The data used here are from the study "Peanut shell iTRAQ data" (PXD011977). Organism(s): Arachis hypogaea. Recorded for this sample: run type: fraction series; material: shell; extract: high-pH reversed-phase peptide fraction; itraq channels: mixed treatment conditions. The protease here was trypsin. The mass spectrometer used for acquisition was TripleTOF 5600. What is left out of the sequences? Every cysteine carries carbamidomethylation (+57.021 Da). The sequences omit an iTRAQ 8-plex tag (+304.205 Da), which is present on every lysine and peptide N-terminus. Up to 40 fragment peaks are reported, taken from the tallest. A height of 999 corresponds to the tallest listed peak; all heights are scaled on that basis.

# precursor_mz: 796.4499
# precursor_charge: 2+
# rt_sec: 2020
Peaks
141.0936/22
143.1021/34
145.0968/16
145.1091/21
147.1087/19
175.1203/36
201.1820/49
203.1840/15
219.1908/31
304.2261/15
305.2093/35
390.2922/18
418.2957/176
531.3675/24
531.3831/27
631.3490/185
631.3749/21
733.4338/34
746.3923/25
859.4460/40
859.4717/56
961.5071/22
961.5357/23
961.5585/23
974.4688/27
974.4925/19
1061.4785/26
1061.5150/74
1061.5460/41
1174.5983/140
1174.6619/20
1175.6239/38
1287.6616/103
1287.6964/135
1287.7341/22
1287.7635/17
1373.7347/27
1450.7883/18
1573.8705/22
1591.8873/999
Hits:
  ILSDIDSQAGLR [0.50]
  LLSDIDSQAGLR [0.50]
Assignments, assuming the first: {"631.3490": "y6", "418.2957": "b1", "1174.5983": "y11", "1287.6616": "b10-NH3", "1061.5150": "y10", "859.4717": "y8", "175.1203": "y1", "733.4338": "b4", "531.3831": "b2", "746.3923": "y7", "961.5585": "b6", "974.4925": "y9"}